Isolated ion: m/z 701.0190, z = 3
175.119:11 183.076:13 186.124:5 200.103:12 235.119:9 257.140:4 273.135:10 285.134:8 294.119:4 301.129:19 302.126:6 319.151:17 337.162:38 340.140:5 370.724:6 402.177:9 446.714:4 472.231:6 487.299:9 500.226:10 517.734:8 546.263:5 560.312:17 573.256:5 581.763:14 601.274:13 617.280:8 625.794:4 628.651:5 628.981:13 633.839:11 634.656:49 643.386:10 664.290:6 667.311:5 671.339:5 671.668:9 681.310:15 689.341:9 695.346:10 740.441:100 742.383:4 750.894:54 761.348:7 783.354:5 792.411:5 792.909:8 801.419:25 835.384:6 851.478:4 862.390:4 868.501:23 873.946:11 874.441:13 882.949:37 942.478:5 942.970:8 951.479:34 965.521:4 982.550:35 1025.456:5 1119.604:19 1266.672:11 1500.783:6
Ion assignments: 175.119 y1 +R, 487.299 y4 +AQI, 643.386 y6 +GV, 740.441 y7 +P, 370.724 y7^2, 868.501 y8 +Q, 982.550 y9 +N, 1119.604 y10 +H, 1266.672 y11 +F, 633.839 y11^2, 1500.783 y13 +PH, 750.894 y13^2, 801.419 y14^2 +T, 882.949 y15^2 +Y, 951.479 y16^2 +H, 634.656 y16^3, 200.103 b2 +AQ, 337.162 b3 +H, 500.226 b4 +Y, 601.274 b5 +T, 835.384 b7 +PH, 617.280 b10^2 +FHN, 681.310 b11^2 +Q, 851.478 y8-NH3, 965.521 y9-NH3, 742.383 y13-NH3^2, 792.411 y14-H2O^2, 792.909 y14-NH3^2, 873.946 y15-H2O^2, 874.441 y15-NH3^2, 942.478 y16-H2O^2, 942.970 y16-NH3^2, 183.076 b2-NH3, 319.151 b3-H2O, 472.231 a4, 695.346 precursor-NH3^3, 235.119 int. PH, 257.140 int. HF-CO, 273.135 int. HY-CO, 285.134 int. HF, 301.129 int. HY, 402.177 int. HYT, 761.348 int. PHFHNQ
Sequences that fit: {"AQHYTPHFHNQPGVAQIR": "99%"}
PTMs: none; Calculated mass: 2100.0402 Da; Precursor mass error: -2.4 ppm; Bond coverage: 12 of 17; Protein match: Zinc-finger domain-containing protein (EHO51_10040, A0A3G8M6W8); Position in protein: 2-19; Order taken from the database: A1-Q2, P6-H7, G13-V14, A15-I17

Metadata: Sample origin: Methylocystis hydrogenophila. Proteins were subjected to digestion with trypsin. Recorded on Q Exactive.